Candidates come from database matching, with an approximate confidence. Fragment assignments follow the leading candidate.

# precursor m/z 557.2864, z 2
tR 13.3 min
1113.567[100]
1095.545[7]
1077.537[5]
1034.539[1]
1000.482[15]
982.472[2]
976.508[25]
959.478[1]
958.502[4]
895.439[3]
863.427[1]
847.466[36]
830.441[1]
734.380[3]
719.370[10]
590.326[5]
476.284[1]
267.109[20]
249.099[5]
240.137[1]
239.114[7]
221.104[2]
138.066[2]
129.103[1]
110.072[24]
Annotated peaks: 476.28 (y4), 590.33 (y5), 719.37 (y6), 847.47 (y7), 976.51 (y8), 267.11 (b2), 895.44 (b7), 982.47 (b8), 830.44 (y7-NH3), 958.50 (y8-H2O), 959.48 (y8-NH3), 249.10 (b2-H2O), 239.11 (a2), 1113.57 (p), 110.07 (Imm-H)
Ranked matches:
#1 HEKENTRSI, very high
Modifications: none
Formula: C45H76N16O17
Precursor error: +0.7 ppm
Share of listed intensity explained: 87%
Bond coverage: 7 of 8
Protein: Zinc finger protein 704 (ZNF704, Q6ZNC4)
Species: Homo sapiens
Neutral mass: 1112.558 Da
Stretches of unproven order: T6-R7

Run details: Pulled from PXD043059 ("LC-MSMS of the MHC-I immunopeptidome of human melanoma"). This one is from Homo sapiens. Experimental condition: extract: MHC class I immunoprecipitated peptides. Note that the peptides were measured with no protease digestion. The mass spectrometer used for acquisition was orbitrap.